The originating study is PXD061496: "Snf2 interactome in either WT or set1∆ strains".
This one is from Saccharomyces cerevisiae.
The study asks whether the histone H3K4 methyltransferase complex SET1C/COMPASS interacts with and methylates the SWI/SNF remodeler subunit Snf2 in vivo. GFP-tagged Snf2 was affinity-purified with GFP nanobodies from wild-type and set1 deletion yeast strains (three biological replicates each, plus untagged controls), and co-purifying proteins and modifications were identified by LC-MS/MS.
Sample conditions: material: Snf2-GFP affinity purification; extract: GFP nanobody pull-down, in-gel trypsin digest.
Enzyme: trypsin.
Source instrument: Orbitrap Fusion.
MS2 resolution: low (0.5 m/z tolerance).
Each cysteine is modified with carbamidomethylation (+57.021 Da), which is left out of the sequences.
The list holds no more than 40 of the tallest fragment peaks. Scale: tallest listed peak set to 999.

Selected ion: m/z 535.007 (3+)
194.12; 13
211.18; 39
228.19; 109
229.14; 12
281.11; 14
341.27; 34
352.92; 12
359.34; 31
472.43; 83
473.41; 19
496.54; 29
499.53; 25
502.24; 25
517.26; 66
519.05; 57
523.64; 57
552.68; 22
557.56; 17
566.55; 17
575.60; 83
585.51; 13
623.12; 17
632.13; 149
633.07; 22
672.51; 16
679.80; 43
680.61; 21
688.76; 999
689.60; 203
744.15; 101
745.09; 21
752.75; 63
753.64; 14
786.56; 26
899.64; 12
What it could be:
1. VQLLLHINSILLAR - very high, 99%
Modifications: none
Calculated mass: 1601.9981 Da
Share of listed intensity explained: 69%
Backbone bonds with an ion: 11 of 13
From protein: Transcription regulatory protein SNF11 (SNF11, P38956)
Precursor neutral mass: 1601.999 Da
Order not shown by the fragments: L12-R14
Identified fragments: 211.18 b2-17 | 228.19 b2 | 359.34 y3 | 472.43 y4 | 473.41 y4 M+1 | 502.24 y13^3+ | 519.05 y9^2+ | 575.60 y10^2+ | 585.51 y5 | 632.13 y11^2+ | 672.51 y6 | 688.76 y12^2+ | 752.75 y13^2+ | 786.56 y7 | 899.64 y8